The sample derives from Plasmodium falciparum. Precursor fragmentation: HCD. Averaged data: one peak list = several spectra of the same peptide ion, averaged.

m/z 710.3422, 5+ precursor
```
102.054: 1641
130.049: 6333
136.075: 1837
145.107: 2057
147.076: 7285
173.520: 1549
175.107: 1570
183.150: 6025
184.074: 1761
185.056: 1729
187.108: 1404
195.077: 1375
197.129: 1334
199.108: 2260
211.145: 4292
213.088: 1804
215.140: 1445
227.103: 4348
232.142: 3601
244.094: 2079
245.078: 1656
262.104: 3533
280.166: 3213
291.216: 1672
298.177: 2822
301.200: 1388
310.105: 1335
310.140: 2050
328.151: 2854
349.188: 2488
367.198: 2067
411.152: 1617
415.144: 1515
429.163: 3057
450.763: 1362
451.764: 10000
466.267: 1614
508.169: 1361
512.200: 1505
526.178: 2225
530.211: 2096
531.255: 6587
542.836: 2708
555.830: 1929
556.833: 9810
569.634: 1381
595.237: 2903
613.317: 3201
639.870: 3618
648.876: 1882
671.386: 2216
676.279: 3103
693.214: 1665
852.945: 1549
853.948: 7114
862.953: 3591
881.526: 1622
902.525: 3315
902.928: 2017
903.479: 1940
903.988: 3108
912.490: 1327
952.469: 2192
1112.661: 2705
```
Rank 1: (itraq4)-SPSDVK(itraq4)PLPS(ph)PDTDVPLSSVEIENPETSDQ (confidence 85%); alternatively anything else (confidence 15%)
PTMs: an iTRAQ 4-plex tag on the N-terminus, an iTRAQ 4-plex tag on K6 and phosphorylation on S10; Calculated mass: 3546.6746 Da; Intensity explained: 71%; Bond coverage: 8 of 29; Residues the ladder does not order: P2-D4, V5-K6, P7-L8, P9-V15, P16-N24, P25-S28
Peaks accounted for: E immonium 102.05, y1-NH3 130.05, intact tag 145.11, y1 147.08, PL-CO internal 183.15, SV internal 187.11, VP internal 197.13, PE-CO internal 199.11, PL internal 211.15, PD internal 213.09, PE internal 227.10, b1 232.14, y2-H2O 244.09, y2-NH3 245.08, y2 262.10, PLS-H2O internal 280.17, PLS internal 298.18, a2 301.20, PET-H2O internal 310.14, PET internal 328.15, PDTD internal 429.16, b6^2 451.76, PETSD internal 530.21, b4 531.26, b8^2 556.83, PLSSVE internal 613.32, b10-H3PO4^2 639.87, PSDVK(itraq4) internal 671.39, y6 676.28, PS(ph)PDTD internal 693.21, b14-H3PO4^2 853.95, b6 902.53, b15-H3PO4^2 903.48, b15-H3PO4^2 13C 903.99, b15^2 952.47, b8 1112.66